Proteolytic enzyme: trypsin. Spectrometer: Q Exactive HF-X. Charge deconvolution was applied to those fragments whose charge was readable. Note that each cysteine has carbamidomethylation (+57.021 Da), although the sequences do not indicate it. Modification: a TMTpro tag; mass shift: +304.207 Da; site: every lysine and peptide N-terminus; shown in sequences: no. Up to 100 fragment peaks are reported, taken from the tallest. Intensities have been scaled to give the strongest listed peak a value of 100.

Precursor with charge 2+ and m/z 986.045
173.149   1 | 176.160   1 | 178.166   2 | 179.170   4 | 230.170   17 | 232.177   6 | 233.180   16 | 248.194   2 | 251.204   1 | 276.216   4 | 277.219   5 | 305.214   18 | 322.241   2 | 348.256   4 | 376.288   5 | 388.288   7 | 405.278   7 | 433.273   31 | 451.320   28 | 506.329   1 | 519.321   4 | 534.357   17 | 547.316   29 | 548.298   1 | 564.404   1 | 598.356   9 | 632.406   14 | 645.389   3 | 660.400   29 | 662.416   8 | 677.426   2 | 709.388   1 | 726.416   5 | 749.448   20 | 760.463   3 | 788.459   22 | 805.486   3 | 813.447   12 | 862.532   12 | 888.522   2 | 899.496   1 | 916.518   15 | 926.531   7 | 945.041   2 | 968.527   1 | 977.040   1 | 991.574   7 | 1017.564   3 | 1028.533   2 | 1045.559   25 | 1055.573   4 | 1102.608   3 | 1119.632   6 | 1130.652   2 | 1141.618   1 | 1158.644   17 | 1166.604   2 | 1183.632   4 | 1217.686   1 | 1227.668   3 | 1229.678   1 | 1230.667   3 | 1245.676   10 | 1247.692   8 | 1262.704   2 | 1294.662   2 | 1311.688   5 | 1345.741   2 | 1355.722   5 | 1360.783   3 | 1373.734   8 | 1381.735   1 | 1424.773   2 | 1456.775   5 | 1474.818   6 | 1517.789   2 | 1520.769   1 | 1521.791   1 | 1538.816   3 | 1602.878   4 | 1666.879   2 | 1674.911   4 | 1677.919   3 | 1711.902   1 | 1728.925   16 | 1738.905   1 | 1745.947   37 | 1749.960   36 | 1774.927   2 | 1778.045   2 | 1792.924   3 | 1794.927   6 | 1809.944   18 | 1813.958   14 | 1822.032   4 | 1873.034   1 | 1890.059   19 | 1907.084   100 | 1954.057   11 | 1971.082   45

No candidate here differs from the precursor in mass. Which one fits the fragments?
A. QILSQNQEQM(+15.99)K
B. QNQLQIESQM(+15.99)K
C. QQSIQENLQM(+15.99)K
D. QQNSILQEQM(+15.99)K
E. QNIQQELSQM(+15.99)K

Candidate E, QNIQQELSQM(+15.99)K. Matched b and y ions per candidate: 8 for A, 16 for B, 8 for C, 8 for D and 20 for E.

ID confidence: 0.99
Explained peaks: intact tag = 305.214, a1 = 405.278, b1 = 433.273, y1 = 451.320, a2 = 519.321, y2-CH4SO = 534.357, b2 = 547.316, y2 = 598.356, a3 = 632.406, b3 = 660.400, y3-CH4SO = 662.416, y3-NH3 = 709.388, y3 = 726.416, y4-CH4SO = 749.448, a4 = 760.463, b4 = 788.459, y4 = 813.447, y5-CH4SO = 862.532, a5 = 888.522, b5-NH3 = 899.496, b5 = 916.518, y5 = 926.531, p-H2O 2+ = 977.040, y6-CH4SO = 991.574, a6 = 1017.564, b6-NH3 = 1028.533, b6 = 1045.559, y6 = 1055.573, y7-CH4SO = 1119.632, a7 = 1130.652, b7-NH3 = 1141.618, b7 = 1158.644, y7-NH3 = 1166.604, y7 = 1183.632, a8 = 1217.686, b8-H2O = 1227.668, b8 = 1245.676, y8-CH4SO = 1247.692, y8-NH3 = 1294.662, y8 = 1311.688, a9 = 1345.741, b9-H2O = 1355.722, y9-CH4SO = 1360.783, b9 = 1373.734, y9 = 1424.773, b10-CH4SO = 1456.775, y10-CH4SO = 1474.818, b10 = 1520.769, y10-NH3 = 1521.791, y10 = 1538.816, p = 1971.082